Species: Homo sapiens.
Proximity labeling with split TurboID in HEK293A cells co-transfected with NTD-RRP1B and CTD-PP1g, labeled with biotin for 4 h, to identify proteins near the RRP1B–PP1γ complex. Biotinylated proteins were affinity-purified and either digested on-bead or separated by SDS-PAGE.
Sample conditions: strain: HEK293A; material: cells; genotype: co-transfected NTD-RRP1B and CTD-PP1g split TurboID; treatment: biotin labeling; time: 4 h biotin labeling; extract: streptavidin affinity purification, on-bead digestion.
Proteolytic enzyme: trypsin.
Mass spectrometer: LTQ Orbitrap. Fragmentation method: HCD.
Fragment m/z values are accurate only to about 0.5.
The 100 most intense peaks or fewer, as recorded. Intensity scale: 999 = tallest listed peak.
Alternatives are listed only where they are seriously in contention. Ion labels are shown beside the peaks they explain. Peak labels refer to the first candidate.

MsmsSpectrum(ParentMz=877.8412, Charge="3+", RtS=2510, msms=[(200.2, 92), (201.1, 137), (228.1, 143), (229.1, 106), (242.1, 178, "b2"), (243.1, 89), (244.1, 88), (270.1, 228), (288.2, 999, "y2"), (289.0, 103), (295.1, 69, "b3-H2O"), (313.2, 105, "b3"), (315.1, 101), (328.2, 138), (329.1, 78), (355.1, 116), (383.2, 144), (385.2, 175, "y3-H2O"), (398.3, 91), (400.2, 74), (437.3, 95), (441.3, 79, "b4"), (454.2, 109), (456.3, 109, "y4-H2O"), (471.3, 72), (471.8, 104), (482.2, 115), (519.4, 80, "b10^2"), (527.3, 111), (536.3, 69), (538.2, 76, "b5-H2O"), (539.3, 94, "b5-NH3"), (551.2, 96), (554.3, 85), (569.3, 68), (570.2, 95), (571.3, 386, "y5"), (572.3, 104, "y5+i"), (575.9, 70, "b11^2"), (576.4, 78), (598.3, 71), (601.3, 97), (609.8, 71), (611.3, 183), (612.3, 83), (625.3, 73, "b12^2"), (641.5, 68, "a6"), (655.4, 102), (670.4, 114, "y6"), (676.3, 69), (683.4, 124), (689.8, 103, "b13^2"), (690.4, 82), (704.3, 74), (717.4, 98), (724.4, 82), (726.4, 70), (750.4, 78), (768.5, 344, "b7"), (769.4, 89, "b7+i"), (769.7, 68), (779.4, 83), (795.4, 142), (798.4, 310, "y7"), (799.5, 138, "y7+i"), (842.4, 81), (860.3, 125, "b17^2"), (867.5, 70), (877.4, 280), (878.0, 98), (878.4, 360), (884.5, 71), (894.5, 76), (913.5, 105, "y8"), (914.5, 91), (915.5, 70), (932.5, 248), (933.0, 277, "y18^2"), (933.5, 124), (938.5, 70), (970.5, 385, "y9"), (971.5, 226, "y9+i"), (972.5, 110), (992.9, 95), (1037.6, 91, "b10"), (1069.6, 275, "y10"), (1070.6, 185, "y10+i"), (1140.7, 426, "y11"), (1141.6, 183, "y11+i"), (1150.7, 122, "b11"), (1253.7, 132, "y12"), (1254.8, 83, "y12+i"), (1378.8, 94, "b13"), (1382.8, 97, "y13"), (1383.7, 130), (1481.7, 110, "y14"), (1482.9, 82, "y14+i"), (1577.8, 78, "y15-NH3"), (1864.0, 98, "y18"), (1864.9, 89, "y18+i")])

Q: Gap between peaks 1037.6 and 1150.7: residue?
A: It works out to 113.1, which fits leucine or isoleucine (L/I) (residue mass 113.1).

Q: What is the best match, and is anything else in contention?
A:
1. IKAKDIVPGDIVEIAVGDKVPADIR, probability 98%